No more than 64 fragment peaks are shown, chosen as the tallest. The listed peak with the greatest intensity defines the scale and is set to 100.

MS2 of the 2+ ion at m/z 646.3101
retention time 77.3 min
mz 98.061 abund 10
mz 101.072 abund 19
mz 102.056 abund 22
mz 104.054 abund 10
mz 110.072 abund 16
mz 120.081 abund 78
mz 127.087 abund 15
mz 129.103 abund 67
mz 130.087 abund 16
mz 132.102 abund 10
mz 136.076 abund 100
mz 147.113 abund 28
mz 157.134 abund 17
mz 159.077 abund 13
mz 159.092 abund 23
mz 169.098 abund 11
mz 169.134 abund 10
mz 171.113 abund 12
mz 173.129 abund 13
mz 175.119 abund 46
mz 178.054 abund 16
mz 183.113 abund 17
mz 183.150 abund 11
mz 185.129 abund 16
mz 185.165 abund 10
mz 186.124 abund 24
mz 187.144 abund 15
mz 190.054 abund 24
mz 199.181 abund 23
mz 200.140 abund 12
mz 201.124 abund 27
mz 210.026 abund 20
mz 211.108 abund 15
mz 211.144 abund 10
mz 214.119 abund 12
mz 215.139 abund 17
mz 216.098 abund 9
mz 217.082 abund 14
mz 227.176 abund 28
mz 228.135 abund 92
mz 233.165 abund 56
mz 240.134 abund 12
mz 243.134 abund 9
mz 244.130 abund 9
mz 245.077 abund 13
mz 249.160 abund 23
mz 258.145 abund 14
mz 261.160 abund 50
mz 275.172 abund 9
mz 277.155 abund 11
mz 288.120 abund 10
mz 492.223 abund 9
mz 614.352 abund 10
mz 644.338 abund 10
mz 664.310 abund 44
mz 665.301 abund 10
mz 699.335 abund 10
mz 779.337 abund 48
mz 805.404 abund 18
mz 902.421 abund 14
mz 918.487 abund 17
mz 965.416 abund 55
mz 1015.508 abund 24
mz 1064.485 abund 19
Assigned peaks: 175.119 y1 +R; 492.223 y4 +GME; 664.310 y6 +TA; 779.337 y7 +D; 965.416 y8 +W; 1064.485 y9 +V; 228.135 b2 +IN; 211.108 b2-NH3; 200.140 a2; 288.120 internal DTA; 102.056 imm E; 104.054 imm M; 159.092 imm W
Peptide: INVWDTAGMER
P(correct): 99%
Molecular formula: C55H86N16O18S
Calculated monoisotopic mass: 1290.6027 Da
Precursor mass error: +2.3 ppm
Neutral mass: 1290.606 Da
Residues whose order the peaks leave open: I1-N2, T6-A7, G8-E10

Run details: Protease used: trypsin. Note that the data were acquired on Q Exactive with HCD fragmentation.